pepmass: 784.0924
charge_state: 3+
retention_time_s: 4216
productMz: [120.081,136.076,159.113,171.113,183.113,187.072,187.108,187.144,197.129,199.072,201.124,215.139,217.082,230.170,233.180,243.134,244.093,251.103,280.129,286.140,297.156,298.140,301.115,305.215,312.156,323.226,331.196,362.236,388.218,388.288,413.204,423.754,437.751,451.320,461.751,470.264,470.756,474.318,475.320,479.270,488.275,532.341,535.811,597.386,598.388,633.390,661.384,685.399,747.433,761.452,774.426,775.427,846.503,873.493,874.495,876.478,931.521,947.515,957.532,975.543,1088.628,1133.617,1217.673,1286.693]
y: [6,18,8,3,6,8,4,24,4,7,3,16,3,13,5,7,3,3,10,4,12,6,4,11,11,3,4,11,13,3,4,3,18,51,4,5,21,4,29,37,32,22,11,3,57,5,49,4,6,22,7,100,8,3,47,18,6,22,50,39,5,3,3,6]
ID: [+304.2071]-GLGENVTIESVADYFK[+304.2071]
Reliability: confident, 99%
Modified residues: a TMTpro tag on the N-terminus and a TMTpro tag on K16
Molecular formula: C94[13C]14H170N20[15N]4O33
Mass error: -6.8 ppm
Bond coverage: 14 of 15
From protein: RNA-binding protein FUS (FUS, P35637)
Residues: 291-306
Taxon: Homo sapiens
Precursor neutral mass: 2349.255 Da
Fragment assignments:
120.081  Imm-F
136.076  Imm-Y
159.113  int(SV-CO)
171.113  int(LG)
183.113  int(VT-H2O)
187.072  int(GE)
187.108  int(SV)
187.144  int(TI-CO)
197.129  int(TI-H2O)
199.072  int(ES-H2O)
201.124  int(VT)
215.139  int(TI)
217.082  int(ES)
243.134  int(IE)
244.093  int(EN)
286.140  int(VAD)
301.115  int(GEN)
305.215  intact tag
362.236  b1+
451.320  y1+
475.320  b2+
532.341  b3+
598.388  y2+
633.390  a4+
661.384  b4+
747.433  a5+
761.452  y3+
775.427  b5+
846.503  a6+
874.495  b6+
876.478  y4+
947.515  y5+
957.532  b7-H2O+
975.543  b7+
1088.628  b8+
1133.617  y7+
1217.673  b9+
1286.693  b10-H2O+

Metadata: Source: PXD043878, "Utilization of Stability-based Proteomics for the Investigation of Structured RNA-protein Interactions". Sample organism: Homo sapiens. The sample: strain: LNCaP; material: nuclear lysate. Protease for the digest: trypsin. The mass spectrometer used was Orbitrap Exploris 480, with HCD as the fragmentation method.